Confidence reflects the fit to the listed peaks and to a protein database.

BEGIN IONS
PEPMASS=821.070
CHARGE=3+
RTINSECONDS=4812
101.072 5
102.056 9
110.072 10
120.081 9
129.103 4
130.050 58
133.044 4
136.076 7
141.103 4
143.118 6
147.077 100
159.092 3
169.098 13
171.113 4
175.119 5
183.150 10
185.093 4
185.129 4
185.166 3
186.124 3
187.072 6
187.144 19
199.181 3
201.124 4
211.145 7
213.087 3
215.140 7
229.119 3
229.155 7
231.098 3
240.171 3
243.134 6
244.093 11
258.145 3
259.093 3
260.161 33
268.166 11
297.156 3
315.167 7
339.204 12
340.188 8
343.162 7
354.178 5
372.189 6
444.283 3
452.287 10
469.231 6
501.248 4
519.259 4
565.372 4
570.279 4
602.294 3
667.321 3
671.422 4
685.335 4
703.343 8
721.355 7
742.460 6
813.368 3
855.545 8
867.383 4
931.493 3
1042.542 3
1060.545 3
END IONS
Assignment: EK(+114.04)FTTPIEETGGEGC(+57.02)PAVALIQ (probable)
PTMs: a diglycine remnant of ubiquitin on K2 and carbamidomethylation on C15 | Monoisotopic mass: 2460.1843 Da | Explained intensity: 74% | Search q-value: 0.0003 | Source protein: Tumor necrosis factor receptor superfamily member 12A (TNFRSF12A, Q9NP84) | Location: 108-129 | Taxon: Homo sapiens
Explained peaks: 101.072: Imm-Q | 102.056: a1 | 120.081: Imm-F | 130.050: y1-NH3 | 133.044: Imm-C(cam) | 141.103: internal PA-CO | 143.118: internal AV-CO | 147.077: y1 | 169.098: internal PA | 171.113: internal AV | 183.150: internal PI-CO | 185.129: internal AL | 187.072: internal GE | 211.145: internal PI | 213.087: internal ET-H2O | 231.098: internal ET | 243.134: y2-NH3 | 244.093: internal GGE | 259.093: internal EE | 260.161: y2 | 268.166: internal PAV | 339.204: internal PAVA | 340.188: internal PIE | 354.178: b2-H2O | 372.189: b2 | 444.283: y4 | 452.287: internal PAVAL | 469.231: internal PIEE | 501.248: b3-H2O | 519.259: b3 | 565.372: internal PAVALI | 570.279: internal PIEET | 602.294: b4-H2O | 703.343: b5-H2O | 721.355: b5 | 931.493: b7 | 1060.545: b8

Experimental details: The biological material was derived from Homo sapiens. Recorded for this sample: strain: U2OS; material: cells; treatment: MG132 (proteasome inhibitor); dose: 10 µM; time: 4 h; medium: DMEM with 10% fetal bovine serum; extract: diGly (K-ε-GG) antibody enrichment; fraction: pool P2. Cleavage enzyme: trypsin. Instrument: Q Exactive (fragmentation by HCD).